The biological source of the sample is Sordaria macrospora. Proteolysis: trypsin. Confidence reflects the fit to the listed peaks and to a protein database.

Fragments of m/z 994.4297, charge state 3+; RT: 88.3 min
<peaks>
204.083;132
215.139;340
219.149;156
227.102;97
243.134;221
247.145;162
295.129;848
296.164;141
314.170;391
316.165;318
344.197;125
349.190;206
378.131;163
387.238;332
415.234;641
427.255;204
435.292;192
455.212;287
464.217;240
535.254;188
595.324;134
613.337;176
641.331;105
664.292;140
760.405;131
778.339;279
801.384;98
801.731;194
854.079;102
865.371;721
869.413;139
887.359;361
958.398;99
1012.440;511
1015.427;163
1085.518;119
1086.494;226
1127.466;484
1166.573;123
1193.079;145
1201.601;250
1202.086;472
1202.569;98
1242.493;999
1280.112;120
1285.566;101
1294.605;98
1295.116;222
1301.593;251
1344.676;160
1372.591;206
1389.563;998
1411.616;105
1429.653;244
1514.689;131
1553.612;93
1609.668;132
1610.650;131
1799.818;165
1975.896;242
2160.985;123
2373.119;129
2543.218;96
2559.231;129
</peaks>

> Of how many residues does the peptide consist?
Residues: 27.

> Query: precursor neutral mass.
Evaluating 3 × (m/z − 1.00728) gives 2980.267 Da.

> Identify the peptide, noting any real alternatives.
- APFVPELDSETDAGYFDDFSNEADMAK - 99%

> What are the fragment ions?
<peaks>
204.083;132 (unknown)
215.139;340 (unknown)
219.149;156 (int(FV-CO))
227.102;97 (int(PE))
243.134;221 (unknown)
247.145;162 (int(FV))
295.129;848 (unknown)
296.164;141 (unknown)
314.170;391 (unknown)
316.165;318 (b3)
344.197;125 (int(PFV))
349.190;206 (y3)
378.131;163 (int(FDD))
387.238;332 (a4)
415.234;641 (b4)
427.255;204 (unknown)
435.292;192 (unknown)
455.212;287 (int(PELD))
464.217;240 (y4)
535.254;188 (y5)
595.324;134 (unknown)
613.337;176 (unknown)
641.331;105 (b6)
664.292;140 (y6)
760.405;131 (unknown)
778.339;279 (y7)
801.384;98 (unknown)
801.731;194 (unknown)
854.079;102 (unknown)
865.371;721 (y8)
869.413;139 (unknown)
887.359;361 (unknown)
958.398;99 (unknown)
1012.440;511 (y9)
1015.427;163 (unknown)
1085.518;119 (b10)
1086.494;226 (unknown)
1127.466;484 (y10)
1166.573;123 (unknown)
1193.079;145 (unknown)
1201.601;250 (unknown)
1202.086;472 (unknown)
1202.569;98 (unknown)
1242.493;999 (y11)
1280.112;120 (unknown)
1285.566;101 (unknown)
1294.605;98 (unknown)
1295.116;222 (unknown)
1301.593;251 (b12)
1344.676;160 (unknown)
1372.591;206 (unknown)
1389.563;998 (y12)
1411.616;105 (unknown)
1429.653;244 (b14)
1514.689;131 (unknown)
1553.612;93 (unknown)
1609.668;132 (unknown)
1610.650;131 (unknown)
1799.818;165 (unknown)
1975.896;242 (unknown)
2160.985;123 (unknown)
2373.119;129 (unknown)
2543.218;96 (unknown)
2559.231;129 (unknown)
</peaks>
Looks chimeric with: EIALWFKPEELNQWNHHSAAWVFE, charge 3, m/z 994.48; its peaks: b2 243.134, y2 295.129, b3 314.170, b4 427.255, b5 613.337, b6 760.405